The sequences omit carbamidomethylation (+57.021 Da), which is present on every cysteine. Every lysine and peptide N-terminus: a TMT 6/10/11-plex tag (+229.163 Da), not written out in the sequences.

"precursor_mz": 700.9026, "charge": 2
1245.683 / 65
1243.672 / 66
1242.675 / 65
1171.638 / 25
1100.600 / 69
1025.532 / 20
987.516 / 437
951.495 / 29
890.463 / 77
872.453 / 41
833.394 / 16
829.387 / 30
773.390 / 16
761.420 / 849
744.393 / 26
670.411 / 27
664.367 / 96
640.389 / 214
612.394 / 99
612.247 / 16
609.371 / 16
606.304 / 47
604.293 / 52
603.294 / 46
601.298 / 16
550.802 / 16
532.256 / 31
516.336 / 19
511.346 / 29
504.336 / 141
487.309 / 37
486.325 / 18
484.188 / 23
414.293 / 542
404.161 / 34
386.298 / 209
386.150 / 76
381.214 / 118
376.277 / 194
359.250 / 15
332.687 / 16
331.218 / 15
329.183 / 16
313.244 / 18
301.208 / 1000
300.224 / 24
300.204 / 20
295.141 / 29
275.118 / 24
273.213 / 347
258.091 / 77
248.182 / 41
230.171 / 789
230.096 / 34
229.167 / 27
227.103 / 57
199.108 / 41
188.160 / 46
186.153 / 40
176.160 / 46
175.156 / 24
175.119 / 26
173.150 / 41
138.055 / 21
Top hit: ALPEPCQK
Estimated confidence: near certain
PTMs: only the fixed ones
Matched intensity: 84%
Bond coverage: 7 of 7
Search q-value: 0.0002
Protein match: NAC alpha domain containing (Nacad, A0ABK0L8A8)
Position in protein: 567-574
Protein's organism: Rattus norvegicus
Order not shown by the fragments: none
Identified fragments:
199.108 → int PE-CO
227.103 → int PE
230.096 → int PC-CO
230.171 → tag ion
258.091 → int PC
273.213 → a1
301.208 → b1
359.250 → y1-NH3
376.277 → y1
381.214 → y4++
386.150 → int PCQ
386.298 → a2
414.293 → b2
484.188 → int PEPC
486.325 → y2-H2O
487.309 → y2-NH3
504.336 → y2
511.346 → b3
550.802 → y7++
612.247 → int PEPCQ
612.394 → a4
640.389 → b4
664.367 → y3
744.393 → y4-NH3
761.420 → y4
872.453 → y5-H2O
890.463 → y5
987.516 → y6
1025.532 → b7
1100.600 → y7

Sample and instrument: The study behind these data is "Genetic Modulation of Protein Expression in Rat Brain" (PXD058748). The biological source of the sample is Rattus norvegicus. Recorded for this sample: material: whole brain. Digest: trypsin. Acquisition details: instrument Orbitrap Fusion, fragmentation HCD.